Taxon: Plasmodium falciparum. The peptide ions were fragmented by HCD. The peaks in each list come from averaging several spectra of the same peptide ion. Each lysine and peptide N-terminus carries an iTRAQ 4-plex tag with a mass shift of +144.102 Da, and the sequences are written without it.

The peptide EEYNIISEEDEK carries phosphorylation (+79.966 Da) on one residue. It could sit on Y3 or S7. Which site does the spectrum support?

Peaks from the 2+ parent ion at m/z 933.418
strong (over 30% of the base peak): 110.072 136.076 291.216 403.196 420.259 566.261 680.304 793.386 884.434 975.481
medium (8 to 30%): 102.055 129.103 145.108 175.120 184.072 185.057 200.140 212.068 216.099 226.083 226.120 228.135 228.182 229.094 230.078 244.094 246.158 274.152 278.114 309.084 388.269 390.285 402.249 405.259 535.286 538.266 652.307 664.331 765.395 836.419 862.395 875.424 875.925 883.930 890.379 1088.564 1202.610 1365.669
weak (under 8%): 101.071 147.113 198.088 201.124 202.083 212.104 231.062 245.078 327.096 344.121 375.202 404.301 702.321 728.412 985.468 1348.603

The ion evidence from b3 at 566.261 and b4 at 680.304 matches a modified S7 and not a modification on Y3. The site turns out to be S7: EEYNIIS[Phospho]EEDEK.

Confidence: very strong, 99%
Labelled peaks:
102.055: imm. E
136.076: imm. Y
145.108: cleaved tag
200.140: int NI-CO
228.135: int NI
245.078: int ED
246.158: a1
274.152: b1
278.114: int YN
291.216: y1
375.202: a2
402.249: y2-H2O
403.196: b2
420.259: y2
535.286: y3
538.266: a3
566.261: b3
652.307: a4
664.331: y4
680.304: b4
765.395: a5
793.386: b5
862.395: y6-H3PO4
884.434: prec-H3PO4²⁺
1088.564: y8-H3PO4
1202.610: y9-H3PO4
1348.603: b10-H3PO4
1365.669: y10-H3PO4